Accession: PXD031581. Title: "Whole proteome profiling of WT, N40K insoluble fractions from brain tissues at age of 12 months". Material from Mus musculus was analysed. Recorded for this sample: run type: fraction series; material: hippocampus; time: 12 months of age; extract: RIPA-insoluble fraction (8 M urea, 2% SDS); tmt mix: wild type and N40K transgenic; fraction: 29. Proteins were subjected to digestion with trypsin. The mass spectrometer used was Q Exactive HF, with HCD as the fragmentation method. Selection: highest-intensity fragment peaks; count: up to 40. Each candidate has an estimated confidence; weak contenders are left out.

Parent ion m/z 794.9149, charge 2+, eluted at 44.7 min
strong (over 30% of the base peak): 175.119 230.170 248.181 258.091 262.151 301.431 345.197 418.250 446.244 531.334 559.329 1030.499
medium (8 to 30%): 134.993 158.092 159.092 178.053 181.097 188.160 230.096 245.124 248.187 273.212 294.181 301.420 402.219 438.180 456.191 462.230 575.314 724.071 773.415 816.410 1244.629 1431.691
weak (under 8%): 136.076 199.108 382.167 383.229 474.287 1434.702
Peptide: [TMT6plex]-DTIPC[Carbamidomethyl]PTIAESR
Conf.: firm, 99%
Alternatives: none
Modifications: a TMT 6/10/11-plex tag on the N-terminus and carbamidomethylation on C5
Formula: C64[13C]4H114N17[15N]O23S
Calculated monoisotopic mass: 1587.8129 Da
Explained intensity: 70%
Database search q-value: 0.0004
Neutral mass: 1587.815 Da
Peaks accounted for: {"446.244": "b2", "230.170": "tag ion", "559.329": "b3", "262.151": "y2", "1030.499": "y9", "418.250": "a2", "345.197": "b1", "258.091": "int. PC[Carbamidomethyl]", "531.334": "a3", "175.119": "y1", "1244.629": "y11", "158.092": "y1-NH3", "181.097": "int. PT-H2O", "456.191": "int. PC[Carbamidomethyl]PT", "230.096": "int. PC[Carbamidomethyl]-CO", "245.124": "y2-NH3", "575.314": "y5", "816.410": "b5", "462.230": "y4", "773.415": "y7", "199.108": "int. PT", "383.229": "int. PTIA"}